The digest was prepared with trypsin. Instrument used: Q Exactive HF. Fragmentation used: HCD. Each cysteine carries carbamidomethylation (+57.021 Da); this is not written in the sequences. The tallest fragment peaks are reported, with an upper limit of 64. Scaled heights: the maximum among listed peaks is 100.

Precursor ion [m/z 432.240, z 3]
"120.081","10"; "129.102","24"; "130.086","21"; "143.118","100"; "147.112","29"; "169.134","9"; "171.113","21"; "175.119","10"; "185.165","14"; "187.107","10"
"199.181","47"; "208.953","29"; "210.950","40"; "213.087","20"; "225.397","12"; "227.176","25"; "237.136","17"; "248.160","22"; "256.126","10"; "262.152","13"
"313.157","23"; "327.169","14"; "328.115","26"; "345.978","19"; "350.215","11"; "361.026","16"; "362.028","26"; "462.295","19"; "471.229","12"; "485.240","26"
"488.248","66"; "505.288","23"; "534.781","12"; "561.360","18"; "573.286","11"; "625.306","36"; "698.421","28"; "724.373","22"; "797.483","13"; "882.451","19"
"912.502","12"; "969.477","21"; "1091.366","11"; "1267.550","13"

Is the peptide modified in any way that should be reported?
No, nothing to report.

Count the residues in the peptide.
Its length is 12 residues.

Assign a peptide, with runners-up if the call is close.
ILVSSAVHPESR
Probability: 0.99

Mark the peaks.
* 488.25 = y4+
* 199.18 = a2+
* 625.31 = y5+
* 485.24 = y9++
* 227.18 = b2+
* 313.16 = y5++
* 724.37 = y6+
* 969.48 = y9+
* 882.45 = y8+
* 262.15 = y2+
* 534.78 = y10++
* 175.12 = y1+

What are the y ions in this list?
y1, y2, y4, y5, y6, y8, y9 and y10.

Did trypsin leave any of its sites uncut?
Zero missed sites.

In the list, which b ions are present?
b2.